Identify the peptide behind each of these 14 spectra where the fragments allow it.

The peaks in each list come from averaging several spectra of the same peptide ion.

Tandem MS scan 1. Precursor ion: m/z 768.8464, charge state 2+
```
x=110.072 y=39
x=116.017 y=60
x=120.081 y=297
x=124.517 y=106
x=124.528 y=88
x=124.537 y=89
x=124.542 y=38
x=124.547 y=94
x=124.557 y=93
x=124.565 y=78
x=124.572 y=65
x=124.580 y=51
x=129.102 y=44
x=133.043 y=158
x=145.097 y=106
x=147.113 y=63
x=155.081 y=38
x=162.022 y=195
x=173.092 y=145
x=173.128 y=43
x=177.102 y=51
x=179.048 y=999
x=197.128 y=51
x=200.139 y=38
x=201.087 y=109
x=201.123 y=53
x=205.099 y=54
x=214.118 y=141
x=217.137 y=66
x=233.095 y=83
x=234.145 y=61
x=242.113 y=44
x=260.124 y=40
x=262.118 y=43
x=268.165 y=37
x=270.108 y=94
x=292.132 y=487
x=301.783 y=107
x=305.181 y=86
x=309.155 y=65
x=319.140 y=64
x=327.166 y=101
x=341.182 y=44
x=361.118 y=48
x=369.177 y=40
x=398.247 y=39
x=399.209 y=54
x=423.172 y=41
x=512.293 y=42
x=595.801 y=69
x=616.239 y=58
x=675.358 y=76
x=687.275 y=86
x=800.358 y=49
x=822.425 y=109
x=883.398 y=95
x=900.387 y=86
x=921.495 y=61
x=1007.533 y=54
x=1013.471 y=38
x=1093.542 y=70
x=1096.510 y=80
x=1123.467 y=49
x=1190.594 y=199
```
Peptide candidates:
- VNPTQC(cam)EALTMLC(cam) [99%]
Chemical formula: C62H105N17O22S3
Calculated monoisotopic mass: 1535.6782 Da
Intensity explained: 38%
From protein: Fumarate hydratase class II (fumC, P05042)
Residues the ladder does not order: V1-N2, P3-A8
Matched peaks:
mz,ion
179.048,y1
292.132,y2
133.043,immonium C(cam)
214.118,b2
327.166,PTQ internal
900.387,b8
687.275,PTQC(cam)EA internal
1096.510,b10-H2O
309.155,PTQ-H2O internal
616.239,PTQC(cam)E internal
361.118,C(cam)EA internal
423.172,y3
1013.471,b9

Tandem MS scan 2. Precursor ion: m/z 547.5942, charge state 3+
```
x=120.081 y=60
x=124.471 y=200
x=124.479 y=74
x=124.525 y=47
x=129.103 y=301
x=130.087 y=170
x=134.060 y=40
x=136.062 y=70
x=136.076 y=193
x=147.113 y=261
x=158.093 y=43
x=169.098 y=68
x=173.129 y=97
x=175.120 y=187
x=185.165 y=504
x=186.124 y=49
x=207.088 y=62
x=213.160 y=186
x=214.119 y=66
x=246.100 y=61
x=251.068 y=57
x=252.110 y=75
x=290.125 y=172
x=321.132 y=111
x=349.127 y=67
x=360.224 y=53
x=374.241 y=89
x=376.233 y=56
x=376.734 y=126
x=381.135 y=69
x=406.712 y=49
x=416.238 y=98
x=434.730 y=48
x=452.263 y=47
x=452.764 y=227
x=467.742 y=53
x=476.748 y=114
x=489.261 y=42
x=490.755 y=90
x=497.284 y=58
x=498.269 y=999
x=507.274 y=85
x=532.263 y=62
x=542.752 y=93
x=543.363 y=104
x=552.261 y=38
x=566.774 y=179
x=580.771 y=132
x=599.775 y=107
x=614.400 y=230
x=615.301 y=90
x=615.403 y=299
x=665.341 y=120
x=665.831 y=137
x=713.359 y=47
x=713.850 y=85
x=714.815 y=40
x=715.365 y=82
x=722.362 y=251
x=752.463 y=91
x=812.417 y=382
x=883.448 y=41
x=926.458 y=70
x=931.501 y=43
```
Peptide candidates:
- VITPSH(ph)NPPEDGGIK [99%]
Chemical formula: C68H110N19O26P
Calculated monoisotopic mass: 1639.7607 Da
Intensity explained: 26%
From protein: Phosphoglucomutase (pgm, P36938)
Residues the ladder does not order: V1-I2, T3-H6, P9-D11, G12-I14
Matched peaks:
mz,ion
185.165,a2
812.417,y8
129.103,y1-H2O
147.113,y1
213.160,b2
130.087,y1-NH3
374.241,y4
715.365,y7
926.458,y9
406.712,y8++
714.815,y13++

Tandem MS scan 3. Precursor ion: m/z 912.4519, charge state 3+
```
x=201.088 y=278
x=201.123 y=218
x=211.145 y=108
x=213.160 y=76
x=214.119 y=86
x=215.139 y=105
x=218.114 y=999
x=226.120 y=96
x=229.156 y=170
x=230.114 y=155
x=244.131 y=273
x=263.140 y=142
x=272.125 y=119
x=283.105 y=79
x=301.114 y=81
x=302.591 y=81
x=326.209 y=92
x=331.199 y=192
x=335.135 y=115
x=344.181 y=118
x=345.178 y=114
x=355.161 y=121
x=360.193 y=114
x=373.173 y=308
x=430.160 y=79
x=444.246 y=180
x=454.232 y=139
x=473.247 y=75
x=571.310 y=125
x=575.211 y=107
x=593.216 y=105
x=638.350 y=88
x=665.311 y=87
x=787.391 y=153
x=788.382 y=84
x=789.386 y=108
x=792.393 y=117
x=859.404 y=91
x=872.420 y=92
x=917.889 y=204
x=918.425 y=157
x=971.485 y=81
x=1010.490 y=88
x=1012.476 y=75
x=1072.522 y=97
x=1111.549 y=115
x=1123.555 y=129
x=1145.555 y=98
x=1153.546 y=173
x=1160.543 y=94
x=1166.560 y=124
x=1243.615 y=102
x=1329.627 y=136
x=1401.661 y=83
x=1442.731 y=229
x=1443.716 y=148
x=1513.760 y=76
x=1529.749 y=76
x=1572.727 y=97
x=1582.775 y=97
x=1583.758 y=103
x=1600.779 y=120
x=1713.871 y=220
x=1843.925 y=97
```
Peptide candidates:
- VTDGVVTDEIHYLSAIEEGNYVIAQ [99%]
Chemical formula: C121H187N29O43
Calculated monoisotopic mass: 2734.3338 Da
Intensity explained: 57%
From protein: DNA-directed RNA polymerase subunit beta (rpoB, P0A8V2)
Residues the ladder does not order: V1-T2, D3-G4, T7-D8, E9-H11, E17-Y21, A24-Q25
Matched peaks:
mz,ion
218.114,y2
373.173,b4
201.088,y2-NH3
1442.731,b13
1713.871,b16
201.123,b2
331.199,y3
1153.546,b21++
787.391,b8
1443.716,b13 isotope
263.140,YV internal
454.232,b5-H2O
1329.627,b12
1123.555,y20-H2O++
571.310,b6
1166.560,b11
355.161,b4-H2O
1600.779,b15
272.125,DGV internal
335.135,GNY internal
345.178,a4
1583.758,b15-H2O isotope
1582.775,b15-H2O
665.311,b12++
788.382,b8 isotope
301.114,EGN internal
430.160,EEGN internal
283.105,EGN-H2O internal
1529.749,b14
213.160,VI internal

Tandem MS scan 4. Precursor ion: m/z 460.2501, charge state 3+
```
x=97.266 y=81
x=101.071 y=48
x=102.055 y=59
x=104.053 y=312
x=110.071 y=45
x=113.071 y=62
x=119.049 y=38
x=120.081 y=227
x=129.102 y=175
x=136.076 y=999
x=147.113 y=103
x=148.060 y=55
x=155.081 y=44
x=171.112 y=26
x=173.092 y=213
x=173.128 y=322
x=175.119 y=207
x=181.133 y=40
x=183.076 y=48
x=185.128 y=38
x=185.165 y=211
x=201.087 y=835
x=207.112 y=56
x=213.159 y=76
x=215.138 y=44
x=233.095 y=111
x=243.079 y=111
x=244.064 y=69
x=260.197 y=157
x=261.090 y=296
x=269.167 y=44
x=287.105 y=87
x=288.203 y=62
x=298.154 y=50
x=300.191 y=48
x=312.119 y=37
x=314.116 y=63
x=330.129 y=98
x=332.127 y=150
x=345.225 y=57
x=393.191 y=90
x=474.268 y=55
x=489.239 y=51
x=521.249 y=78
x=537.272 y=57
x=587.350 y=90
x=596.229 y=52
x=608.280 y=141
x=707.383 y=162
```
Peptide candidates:
- TVVLTGSLSQMSR [90%]
Chemical formula: C57H103N17O20S
Calculated monoisotopic mass: 1377.7286 Da
Intensity explained: 19%
From protein: DNA ligase (ligA, P15042)
Residues the ladder does not order: T1-V3, L4-L8, M11-S12
Matched peaks:
mz,ion
173.128,a2
104.053,immonium M
175.119,y1
608.280,y5
393.191,y3
521.249,y4
300.191,b3
101.071,immonium Q

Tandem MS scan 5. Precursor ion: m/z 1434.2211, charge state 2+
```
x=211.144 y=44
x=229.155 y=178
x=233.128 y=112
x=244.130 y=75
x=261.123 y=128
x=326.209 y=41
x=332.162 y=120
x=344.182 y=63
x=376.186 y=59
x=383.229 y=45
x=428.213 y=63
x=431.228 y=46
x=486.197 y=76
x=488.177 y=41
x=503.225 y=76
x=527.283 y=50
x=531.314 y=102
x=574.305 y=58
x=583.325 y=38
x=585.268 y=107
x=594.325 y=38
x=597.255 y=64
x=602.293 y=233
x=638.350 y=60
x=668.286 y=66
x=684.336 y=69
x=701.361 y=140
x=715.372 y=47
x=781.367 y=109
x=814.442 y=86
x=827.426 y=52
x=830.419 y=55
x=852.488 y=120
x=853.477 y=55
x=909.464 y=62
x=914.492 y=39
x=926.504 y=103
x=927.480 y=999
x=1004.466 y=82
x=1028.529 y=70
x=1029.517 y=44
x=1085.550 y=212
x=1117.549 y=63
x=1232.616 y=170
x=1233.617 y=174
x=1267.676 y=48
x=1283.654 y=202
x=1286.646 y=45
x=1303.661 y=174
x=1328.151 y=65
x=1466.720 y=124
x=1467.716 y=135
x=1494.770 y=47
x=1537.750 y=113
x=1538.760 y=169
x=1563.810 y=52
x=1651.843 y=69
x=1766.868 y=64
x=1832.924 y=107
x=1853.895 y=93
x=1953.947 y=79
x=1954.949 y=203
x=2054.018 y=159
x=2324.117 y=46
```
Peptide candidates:
- VIPYAGN(deam)VVTSDIAYAFGTPPSDAEAIK [90%]
Chemical formula: C131H199N29O43
Calculated monoisotopic mass: 2866.4277 Da
Intensity explained: 45%
From protein: Cell division protein FtsA (ftsA, P0ABH0)
Residues the ladder does not order: V1-I2, P3-A5, G6-V9, T10-I13, P21-D23, A24-K28
Matched peaks:
mz,ion
927.480,y9
1085.550,y11
1233.617,y12 isotope
1303.661,y13
1232.616,y12
1538.760,y15 isotope
1467.716,y14 isotope
1466.720,y14
332.162,PYA internal
1537.750,y15
531.314,y5
1953.947,y19
1028.529,y10
1328.151,y26++
597.255,PPSDAE internal
909.464,y9-H2O
830.419,y8
2324.117,y23
1029.517,y10 isotope
914.492,b9
583.325,b6-H2O

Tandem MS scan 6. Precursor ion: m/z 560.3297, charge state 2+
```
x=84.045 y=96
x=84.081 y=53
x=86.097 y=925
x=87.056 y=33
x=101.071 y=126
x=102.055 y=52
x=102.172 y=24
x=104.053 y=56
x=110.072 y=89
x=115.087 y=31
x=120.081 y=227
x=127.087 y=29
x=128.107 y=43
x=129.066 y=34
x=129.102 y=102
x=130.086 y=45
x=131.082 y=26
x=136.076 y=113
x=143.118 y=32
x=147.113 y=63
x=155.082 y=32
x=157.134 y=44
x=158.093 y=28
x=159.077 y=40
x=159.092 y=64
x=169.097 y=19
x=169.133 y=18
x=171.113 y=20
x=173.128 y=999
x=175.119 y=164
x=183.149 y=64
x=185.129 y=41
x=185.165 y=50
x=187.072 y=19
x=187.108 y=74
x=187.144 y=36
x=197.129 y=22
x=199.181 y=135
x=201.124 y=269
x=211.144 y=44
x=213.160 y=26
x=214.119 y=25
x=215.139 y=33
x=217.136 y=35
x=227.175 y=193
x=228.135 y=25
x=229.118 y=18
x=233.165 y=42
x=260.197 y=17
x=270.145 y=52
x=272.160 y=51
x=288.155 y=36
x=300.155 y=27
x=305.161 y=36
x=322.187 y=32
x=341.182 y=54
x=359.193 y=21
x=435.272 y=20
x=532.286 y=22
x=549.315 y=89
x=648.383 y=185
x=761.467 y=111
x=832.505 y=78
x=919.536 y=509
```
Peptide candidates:
- TVSAIVNIFR [99%]
Chemical formula: C51H86N14O14
Calculated monoisotopic mass: 1118.6448 Da
Intensity explained: 70%
From protein: D-methionine transport system permease protein MetI (metI, P31547)
Residues the ladder does not order: T1-V2
Matched peaks:
mz,ion
173.128,a2
86.097,immonium L/I
919.536,y8
201.124,b2
120.081,immonium F
648.383,y5
175.119,y1
761.467,y6
549.315,y4
832.505,y7
187.108,VS internal
341.182,b4-H2O
270.145,b3-H2O
272.160,SAI internal
185.165,IV-CO internal
157.134,AI-CO internal
185.129,AI internal
159.077,SA internal
288.155,b3
305.161,y2-NH3
87.056,immonium N
322.187,y2
158.093,y1-NH3
213.160,IV internal
131.082,SA-CO internal
214.119,VN internal
228.135,NI internal
532.286,y4-NH3
359.193,b4
435.272,y3
169.097,VS-H2O internal

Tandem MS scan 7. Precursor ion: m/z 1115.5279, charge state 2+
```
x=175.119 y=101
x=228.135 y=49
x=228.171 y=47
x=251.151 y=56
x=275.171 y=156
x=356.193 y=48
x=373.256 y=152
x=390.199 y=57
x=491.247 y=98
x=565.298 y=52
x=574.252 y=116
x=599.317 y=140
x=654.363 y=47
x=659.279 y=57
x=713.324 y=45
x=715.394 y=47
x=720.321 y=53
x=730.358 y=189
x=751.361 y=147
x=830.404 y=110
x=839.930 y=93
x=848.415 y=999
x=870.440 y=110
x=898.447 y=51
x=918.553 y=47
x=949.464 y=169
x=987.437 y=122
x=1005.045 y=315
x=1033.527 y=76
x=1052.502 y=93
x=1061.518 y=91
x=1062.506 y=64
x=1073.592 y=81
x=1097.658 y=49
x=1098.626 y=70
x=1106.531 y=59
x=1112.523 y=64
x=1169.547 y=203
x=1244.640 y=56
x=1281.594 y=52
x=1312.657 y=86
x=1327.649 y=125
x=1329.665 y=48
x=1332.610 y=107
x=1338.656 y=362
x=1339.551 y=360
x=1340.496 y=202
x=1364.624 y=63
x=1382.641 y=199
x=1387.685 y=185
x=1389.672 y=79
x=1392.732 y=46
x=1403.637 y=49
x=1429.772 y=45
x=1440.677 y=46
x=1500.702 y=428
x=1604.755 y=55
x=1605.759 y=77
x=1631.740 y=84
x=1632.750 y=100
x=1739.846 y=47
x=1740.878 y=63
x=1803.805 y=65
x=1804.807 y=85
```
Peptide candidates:
- VKAQGDMPAYGYTPPYTDGAK [99%]
Chemical formula: C100H148N24O32S
Calculated monoisotopic mass: 2229.0412 Da
Intensity explained: 55%
Residues the ladder does not order: V1-K2, A3-Q4, G5-D6, P15-Y16, G19-K21
Matched peaks:
mz,ion
848.415,y8
1500.702,y14
1169.547,y11
1382.641,b13
730.358,b7
949.464,y9
275.171,y3
751.361,y7
599.317,b6
574.252,PPYTD internal
870.440,a9
830.404,y8-H2O
1332.610,y12
1632.750,y15 isotope
491.247,y5
1061.518,b10
1804.807,y17 isotope
1631.740,y15
1033.527,a10
1803.805,y17
1112.523,y10
1062.506,b10 isotope
1364.624,b13-H2O
1106.531,precursor-H2O++
390.199,y4
1281.594,b12
898.447,b9
1403.637,y13
228.171,b2
713.324,b7-NH3

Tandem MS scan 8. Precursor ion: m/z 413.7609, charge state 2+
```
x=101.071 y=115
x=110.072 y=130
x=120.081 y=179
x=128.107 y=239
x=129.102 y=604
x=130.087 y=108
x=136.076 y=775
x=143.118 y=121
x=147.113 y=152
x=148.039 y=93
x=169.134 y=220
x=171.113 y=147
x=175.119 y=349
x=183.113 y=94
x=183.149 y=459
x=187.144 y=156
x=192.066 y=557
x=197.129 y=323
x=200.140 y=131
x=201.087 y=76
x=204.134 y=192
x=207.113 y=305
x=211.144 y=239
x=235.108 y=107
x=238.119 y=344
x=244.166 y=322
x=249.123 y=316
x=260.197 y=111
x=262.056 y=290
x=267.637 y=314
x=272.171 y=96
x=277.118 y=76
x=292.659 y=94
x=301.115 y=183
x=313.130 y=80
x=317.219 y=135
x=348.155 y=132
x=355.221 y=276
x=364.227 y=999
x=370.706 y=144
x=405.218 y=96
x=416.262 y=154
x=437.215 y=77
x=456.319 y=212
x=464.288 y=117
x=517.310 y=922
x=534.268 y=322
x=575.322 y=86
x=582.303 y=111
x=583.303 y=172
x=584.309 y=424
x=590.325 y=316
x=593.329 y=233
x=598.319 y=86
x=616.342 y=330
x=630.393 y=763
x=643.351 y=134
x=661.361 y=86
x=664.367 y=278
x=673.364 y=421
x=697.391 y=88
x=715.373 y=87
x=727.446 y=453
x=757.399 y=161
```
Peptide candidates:
- VPLTLQR [99%]
Chemical formula: C37H67N11O10
Calculated monoisotopic mass: 825.5072 Da
Intensity explained: 29%
Residues the ladder does not order: L5-Q6
Matched peaks:
mz,ion
364.227,y6++
517.310,y4
630.393,y5
727.446,y6
175.119,y1
197.129,b2
355.221,y6-H2O++
169.134,a2
416.262,y3
101.071,immonium Q

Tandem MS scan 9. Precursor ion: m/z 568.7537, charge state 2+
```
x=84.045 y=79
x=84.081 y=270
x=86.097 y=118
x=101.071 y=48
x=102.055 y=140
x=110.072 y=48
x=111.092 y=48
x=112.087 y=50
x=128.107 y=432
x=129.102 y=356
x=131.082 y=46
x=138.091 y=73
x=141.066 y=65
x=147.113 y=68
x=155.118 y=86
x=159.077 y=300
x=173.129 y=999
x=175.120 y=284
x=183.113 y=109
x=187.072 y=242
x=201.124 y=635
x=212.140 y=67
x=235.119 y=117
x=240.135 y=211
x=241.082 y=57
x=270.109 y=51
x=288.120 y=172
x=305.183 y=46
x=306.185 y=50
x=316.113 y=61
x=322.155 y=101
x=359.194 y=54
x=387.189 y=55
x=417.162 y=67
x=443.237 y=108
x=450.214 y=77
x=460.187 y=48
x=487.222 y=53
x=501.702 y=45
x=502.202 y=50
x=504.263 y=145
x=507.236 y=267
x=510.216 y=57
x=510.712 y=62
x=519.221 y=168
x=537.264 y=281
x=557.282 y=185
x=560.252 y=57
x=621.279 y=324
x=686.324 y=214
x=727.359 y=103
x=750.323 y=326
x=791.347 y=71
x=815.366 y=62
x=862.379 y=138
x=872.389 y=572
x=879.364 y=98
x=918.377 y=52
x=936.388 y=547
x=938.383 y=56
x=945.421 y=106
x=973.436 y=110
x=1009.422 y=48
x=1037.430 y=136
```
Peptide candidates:
- VTGEENGQM(ox)R [99%]
Chemical formula: C43H73N15O19S
Calculated monoisotopic mass: 1135.4928 Da
Intensity explained: 71%
From protein: HTH-type transcriptional regulator MalT (malT, P06993)
Residues the ladder does not order: none
Matched peaks:
mz,ion
173.129,a2
201.124,b2
872.389,y8-CH4SO
936.388,y8
750.323,y6
621.279,y5
159.077,TG internal
175.120,y1
507.236,y4
187.072,GE internal
686.324,y6-CH4SO
240.135,b3-H2O
557.282,y5-CH4SO
288.120,TGE internal
519.221,y9++
102.055,immonium E
1037.430,y9
973.436,y9-CH4SO
183.113,b2-H2O
443.237,y4-CH4SO
322.155,y2
879.364,y7
84.045,immonium E-H2O
450.214,y3
417.162,TGEE internal
141.066,TG-H2O internal
815.366,y7-CH4SO
510.712,y9-NH3++
316.113,GEE internal
510.216,y9-H2O++
387.189,b4
359.194,a4
487.222,y9-CH4SO++
918.377,y8-H2O
270.109,TGE-H2O internal
112.087,immonium R-NH3
460.187,y8-NH3++
101.071,immonium Q
131.082,TG-CO internal

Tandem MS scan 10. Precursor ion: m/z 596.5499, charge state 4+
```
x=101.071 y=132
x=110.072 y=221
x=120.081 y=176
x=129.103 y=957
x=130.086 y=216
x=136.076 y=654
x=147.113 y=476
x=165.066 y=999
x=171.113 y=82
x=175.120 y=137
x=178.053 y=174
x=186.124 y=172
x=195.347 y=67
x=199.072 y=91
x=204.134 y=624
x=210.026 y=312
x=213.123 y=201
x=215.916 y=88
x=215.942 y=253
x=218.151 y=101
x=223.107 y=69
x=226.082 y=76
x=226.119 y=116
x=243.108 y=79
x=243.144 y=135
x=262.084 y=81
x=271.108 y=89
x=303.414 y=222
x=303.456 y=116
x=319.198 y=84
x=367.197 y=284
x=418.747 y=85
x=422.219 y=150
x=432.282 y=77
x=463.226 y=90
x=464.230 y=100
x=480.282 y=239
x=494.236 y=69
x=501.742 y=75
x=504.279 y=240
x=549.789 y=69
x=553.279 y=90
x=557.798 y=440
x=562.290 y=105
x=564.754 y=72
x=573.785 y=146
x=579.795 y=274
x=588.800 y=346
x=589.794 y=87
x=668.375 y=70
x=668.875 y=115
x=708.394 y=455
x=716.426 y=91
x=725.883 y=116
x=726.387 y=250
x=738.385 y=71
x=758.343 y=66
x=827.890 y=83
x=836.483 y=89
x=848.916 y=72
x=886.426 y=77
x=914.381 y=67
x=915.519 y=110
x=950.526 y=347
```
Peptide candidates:
- VAGAAN(deam)AAEVYN(deam)KDGNKLDLYGK [65%]
- VAGAAN(deam)AAEVYNKDGN(deam)KLDLYGK [10%]
- VAGAANAAEVYN(deam)KDGN(deam)KLDLYGK [10%]
The peaks do not settle the modification site.
Matched peaks for the leading candidate:
mz,ion
129.103,y1-H2O
136.076,immonium Y
204.134,y2
147.113,y1
708.394,y6
950.526,y8
367.197,y3
504.279,y9++
480.282,y4
130.086,y1-NH3
186.124,y2-H2O
553.279,y10-NH3++
836.483,y7
418.747,y7++
171.113,b2
886.426,b18-NH3++

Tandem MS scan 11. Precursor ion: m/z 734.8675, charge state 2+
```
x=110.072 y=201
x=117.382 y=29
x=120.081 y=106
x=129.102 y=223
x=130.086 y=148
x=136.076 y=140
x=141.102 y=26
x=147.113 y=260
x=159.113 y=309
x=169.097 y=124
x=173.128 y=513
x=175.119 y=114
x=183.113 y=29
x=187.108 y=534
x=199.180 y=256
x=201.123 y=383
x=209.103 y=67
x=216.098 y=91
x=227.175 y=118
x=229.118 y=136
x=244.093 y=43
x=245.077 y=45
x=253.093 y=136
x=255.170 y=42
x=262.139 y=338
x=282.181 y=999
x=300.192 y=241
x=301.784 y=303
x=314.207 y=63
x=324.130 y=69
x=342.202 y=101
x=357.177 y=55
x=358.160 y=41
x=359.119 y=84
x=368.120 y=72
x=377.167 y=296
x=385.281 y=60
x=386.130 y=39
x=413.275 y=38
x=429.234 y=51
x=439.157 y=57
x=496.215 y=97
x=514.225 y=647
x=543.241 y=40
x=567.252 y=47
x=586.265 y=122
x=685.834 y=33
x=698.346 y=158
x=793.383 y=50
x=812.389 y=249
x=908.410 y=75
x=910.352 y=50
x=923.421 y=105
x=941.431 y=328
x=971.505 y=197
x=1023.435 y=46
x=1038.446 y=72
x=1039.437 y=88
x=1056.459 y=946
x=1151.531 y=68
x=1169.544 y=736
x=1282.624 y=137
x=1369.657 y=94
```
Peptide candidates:
- VSILDENIAHDDK [99%]
Chemical formula: C62H101N17O24
Calculated monoisotopic mass: 1467.7205 Da
Intensity explained: 88%
From protein: Threonine--tRNA ligase (thrS, P0A8M3)
Residues the ladder does not order: I8-A9
Matched peaks:
mz,ion
282.181,b3-H2O
1056.459,y9
1169.544,y10
514.225,y4
187.108,b2
173.128,SI-CO internal
201.123,SI internal
262.139,y2
941.431,y8
159.113,a2
377.167,y3
147.113,y1
199.180,IL-CO internal
812.389,y7
300.192,b3
129.102,y1-H2O
110.072,immonium H
698.346,y6
130.086,y1-NH3
1282.624,y11
253.093,HD internal
229.118,LD internal
169.097,b2-H2O
227.175,IL internal
923.421,y8-H2O
342.202,ILD internal
496.215,y4-H2O
1369.657,y12
216.098,EN-CO internal
1039.437,y9-NH3
359.119,DEN internal
1038.446,y9-H2O
368.120,HDD internal
324.130,AHD internal
1151.531,y10-H2O
209.103,AH internal
314.207,SIL internal
385.281,a4
439.157,AHDD internal
357.177,ENI internal
429.234,SILD internal
567.252,y5-H2O
245.077,DE internal
244.093,EN internal
358.160,LDE internal
413.275,b4
183.113,SI-H2O internal

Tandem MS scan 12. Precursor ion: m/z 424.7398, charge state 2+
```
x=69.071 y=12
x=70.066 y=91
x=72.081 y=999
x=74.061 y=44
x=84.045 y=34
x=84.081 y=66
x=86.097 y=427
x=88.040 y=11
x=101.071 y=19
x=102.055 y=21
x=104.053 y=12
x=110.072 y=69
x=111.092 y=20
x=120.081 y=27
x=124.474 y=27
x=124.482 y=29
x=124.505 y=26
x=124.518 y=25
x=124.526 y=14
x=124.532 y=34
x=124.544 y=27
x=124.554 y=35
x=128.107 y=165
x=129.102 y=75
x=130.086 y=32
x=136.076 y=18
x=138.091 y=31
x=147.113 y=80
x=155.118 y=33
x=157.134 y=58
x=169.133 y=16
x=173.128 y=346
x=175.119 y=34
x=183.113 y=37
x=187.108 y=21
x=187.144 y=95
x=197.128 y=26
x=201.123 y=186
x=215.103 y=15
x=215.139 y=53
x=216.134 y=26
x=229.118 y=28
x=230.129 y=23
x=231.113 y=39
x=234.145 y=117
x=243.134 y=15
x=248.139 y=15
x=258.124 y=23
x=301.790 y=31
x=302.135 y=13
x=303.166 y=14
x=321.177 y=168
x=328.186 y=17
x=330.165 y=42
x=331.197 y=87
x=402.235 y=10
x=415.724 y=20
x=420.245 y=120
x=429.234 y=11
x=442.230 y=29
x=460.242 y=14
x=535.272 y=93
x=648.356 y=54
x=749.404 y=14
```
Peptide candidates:
- VTIDVSSK [99%]
Chemical formula: C36H65N9O14
Calculated monoisotopic mass: 847.4651 Da
Intensity explained: 73%
From protein: Large ribosomal subunit protein bL31B (ykgM, P0A7N1)
Residues the ladder does not order: none
Matched peaks:
mz,ion
72.081,immonium V
86.097,immonium L/I
173.128,a2
201.123,b2
321.177,y3
420.245,y4
234.145,y2
187.144,TI-CO internal
535.272,y5
147.113,y1
129.102,y1-H2O
84.081,immonium K-NH3
648.356,y6
215.139,TI internal
74.061,immonium T
330.165,TID internal
183.113,b2-H2O
130.086,y1-NH3
229.118,ID internal
216.134,y2-H2O
197.128,TI-H2O internal
187.108,VS internal
328.186,IDV internal
215.103,DV internal
749.404,y7
303.166,y3-H2O
302.135,DVS internal
88.040,immonium D
429.234,b4
402.235,y4-H2O

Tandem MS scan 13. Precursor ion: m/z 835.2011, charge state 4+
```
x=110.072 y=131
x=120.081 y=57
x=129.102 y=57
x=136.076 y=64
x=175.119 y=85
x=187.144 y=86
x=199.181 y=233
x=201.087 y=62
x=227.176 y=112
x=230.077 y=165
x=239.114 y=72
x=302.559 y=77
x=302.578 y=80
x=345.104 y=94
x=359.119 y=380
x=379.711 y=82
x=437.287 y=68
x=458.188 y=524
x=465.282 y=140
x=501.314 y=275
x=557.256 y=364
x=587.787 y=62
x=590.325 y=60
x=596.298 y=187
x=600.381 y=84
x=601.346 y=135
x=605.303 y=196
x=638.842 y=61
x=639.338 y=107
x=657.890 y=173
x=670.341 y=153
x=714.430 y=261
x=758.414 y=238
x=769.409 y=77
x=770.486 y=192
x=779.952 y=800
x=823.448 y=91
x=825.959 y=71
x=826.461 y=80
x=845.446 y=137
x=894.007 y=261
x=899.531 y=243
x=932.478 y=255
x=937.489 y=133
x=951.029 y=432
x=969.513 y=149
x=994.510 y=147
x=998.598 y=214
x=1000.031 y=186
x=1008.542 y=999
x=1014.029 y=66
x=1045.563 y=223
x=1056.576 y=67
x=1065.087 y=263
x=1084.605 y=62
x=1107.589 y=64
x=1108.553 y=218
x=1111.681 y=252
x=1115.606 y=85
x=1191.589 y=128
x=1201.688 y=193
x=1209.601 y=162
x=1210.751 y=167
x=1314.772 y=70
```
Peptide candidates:
- VLMEEIVANYHANTKDAEVVLVEGLVPTRK [90%]
Chemical formula: C148H245N39O46S
Calculated monoisotopic mass: 3336.7752 Da
Intensity explained: 15%
From protein: Phosphate acetyltransferase (pta, P0A9M8)
Residues the ladder does not order: V1-V19, G24-L25, P27-K30
Matched peaks:
mz,ion
501.314,y4
1111.681,y10
899.531,y8
998.598,y9
770.486,y7
1210.751,y11
110.072,immonium H
600.381,y5
136.076,immonium Y
129.102,y1-H2O

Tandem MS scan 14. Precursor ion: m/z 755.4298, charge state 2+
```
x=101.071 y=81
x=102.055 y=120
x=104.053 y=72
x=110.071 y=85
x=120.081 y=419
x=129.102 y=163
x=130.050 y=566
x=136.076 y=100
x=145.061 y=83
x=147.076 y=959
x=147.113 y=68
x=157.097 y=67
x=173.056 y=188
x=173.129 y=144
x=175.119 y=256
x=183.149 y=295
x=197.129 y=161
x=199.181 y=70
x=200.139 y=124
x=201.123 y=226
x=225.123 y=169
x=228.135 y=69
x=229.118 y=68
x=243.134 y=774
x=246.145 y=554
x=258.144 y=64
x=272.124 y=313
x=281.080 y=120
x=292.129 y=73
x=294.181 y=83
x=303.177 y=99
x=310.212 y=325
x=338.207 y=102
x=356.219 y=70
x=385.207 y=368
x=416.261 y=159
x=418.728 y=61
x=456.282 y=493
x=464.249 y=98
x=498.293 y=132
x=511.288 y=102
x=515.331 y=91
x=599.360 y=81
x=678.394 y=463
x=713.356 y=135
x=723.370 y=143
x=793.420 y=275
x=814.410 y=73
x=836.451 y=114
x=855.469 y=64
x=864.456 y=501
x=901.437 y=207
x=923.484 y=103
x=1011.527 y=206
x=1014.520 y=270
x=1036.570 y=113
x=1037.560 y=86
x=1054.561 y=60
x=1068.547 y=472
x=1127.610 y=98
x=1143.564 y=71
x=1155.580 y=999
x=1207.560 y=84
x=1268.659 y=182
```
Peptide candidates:
- VTPLTAQETLPLVQ [90%]
Chemical formula: C68H116N16O22
Calculated monoisotopic mass: 1508.8450 Da
Intensity explained: 30%
From protein: Molybdopterin molybdenumtransferase (moeA, P12281)
Residues the ladder does not order: V1-T2, P3-L10, P11-L12
Matched peaks:
mz,ion
147.076,y1
130.050,y1-NH3
246.145,y2
456.282,y4
310.212,PLV internal
201.123,b2
173.129,a2
102.055,immonium E
1036.570,b10-H2O
923.484,b9-H2O
511.288,PLTAQ internal
1037.560,b10-NH3
101.071,immonium Q
228.135,y2-H2O
229.118,y2-NH3

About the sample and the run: The biological source of the sample is Escherichia coli. Fragmentation: HCD.